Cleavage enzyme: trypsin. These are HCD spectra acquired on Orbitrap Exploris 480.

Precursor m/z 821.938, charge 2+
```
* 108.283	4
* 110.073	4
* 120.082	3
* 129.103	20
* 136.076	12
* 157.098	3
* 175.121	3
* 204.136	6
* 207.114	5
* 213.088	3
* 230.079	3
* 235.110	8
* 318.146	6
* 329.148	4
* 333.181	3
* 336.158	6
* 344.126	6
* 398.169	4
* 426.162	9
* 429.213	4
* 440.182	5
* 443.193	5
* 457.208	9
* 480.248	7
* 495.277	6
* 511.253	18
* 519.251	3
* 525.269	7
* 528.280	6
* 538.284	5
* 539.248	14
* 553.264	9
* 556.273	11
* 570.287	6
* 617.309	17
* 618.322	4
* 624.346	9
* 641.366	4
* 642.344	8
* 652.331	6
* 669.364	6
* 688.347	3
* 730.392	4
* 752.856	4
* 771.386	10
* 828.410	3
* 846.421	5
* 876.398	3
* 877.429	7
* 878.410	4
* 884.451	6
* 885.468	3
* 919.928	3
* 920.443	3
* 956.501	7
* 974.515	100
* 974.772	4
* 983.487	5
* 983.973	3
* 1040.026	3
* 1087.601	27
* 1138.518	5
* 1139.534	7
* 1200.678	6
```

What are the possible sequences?
VGGDNLLPFLHFEGK
How sure: 99%
Also possible: none close

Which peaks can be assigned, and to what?
204.136 [y2]; 333.181 [y3]; 480.248 [y4]; 617.309 [y5]; 730.392 [y6]; 974.515 [y8]; 1087.601 [y9]; 1200.678 [y10]; 157.098 [b2]; 329.148 [b4]; 443.193 [b5]; 556.273 [b6]; 669.364 [b7]; 956.501 [y8-H2O]; 426.162 [b5-NH3]; 539.248 [b6-NH3]; 652.331 [b7-NH3]; 129.103 [a2]; 528.280 [a6]; 641.366 [a7]; 230.079 [int. DN]; 495.277 [int. PFLH]; 642.344 [int. PFLHF]; 771.386 [int. PFLHFE]; 110.073 [immonium H]; 120.082 [immonium F]